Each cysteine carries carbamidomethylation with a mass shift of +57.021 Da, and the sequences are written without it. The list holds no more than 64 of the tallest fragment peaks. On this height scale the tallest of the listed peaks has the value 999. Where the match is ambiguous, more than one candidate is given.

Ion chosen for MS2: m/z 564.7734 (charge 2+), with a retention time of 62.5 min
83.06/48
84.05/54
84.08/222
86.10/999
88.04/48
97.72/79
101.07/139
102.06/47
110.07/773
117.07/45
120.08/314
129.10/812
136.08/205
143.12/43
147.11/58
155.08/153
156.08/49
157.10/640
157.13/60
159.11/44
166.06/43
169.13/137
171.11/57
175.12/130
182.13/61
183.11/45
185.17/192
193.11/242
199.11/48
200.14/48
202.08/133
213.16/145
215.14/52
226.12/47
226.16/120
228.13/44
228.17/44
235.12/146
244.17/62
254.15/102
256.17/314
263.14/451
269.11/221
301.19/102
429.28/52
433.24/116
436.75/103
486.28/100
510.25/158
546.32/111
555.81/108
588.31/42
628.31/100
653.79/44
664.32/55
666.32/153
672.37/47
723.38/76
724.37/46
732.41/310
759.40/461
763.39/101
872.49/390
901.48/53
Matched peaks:
147.11,y1
628.31,y5
202.08,b3
129.10,y1-H2O
724.37,y6-NH3
117.07,a2
84.08,immonium K-NH3
86.10,immonium L/I
88.04,immonium D
120.08,immonium F
136.08,immonium Y
Candidate: SGGADIFYNGK - 90%
Mods: none; Formula: C50H73N13O17; Calculated monoisotopic mass: 1127.5247 Da; Bonds covered: 3 of 10; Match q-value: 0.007; Source protein: Gamma-glutamyltransferase (NEMVEDRAFT_v1g100407, A7S179); Residues: 215-225; Protein's organism: Nematostella vectensis; Neutral mass: 1127.532 Da

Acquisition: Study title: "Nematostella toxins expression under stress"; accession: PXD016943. Source organism: Nematostella vectensis. Conditions of this sample: material: whole polyps (3 females pooled); strain: North Carolina population; treatment: control (20 °C, normal conditions). The sample was digested using trypsin. Fragmentation was carried out by HCD, with Q Exactive as the instrument.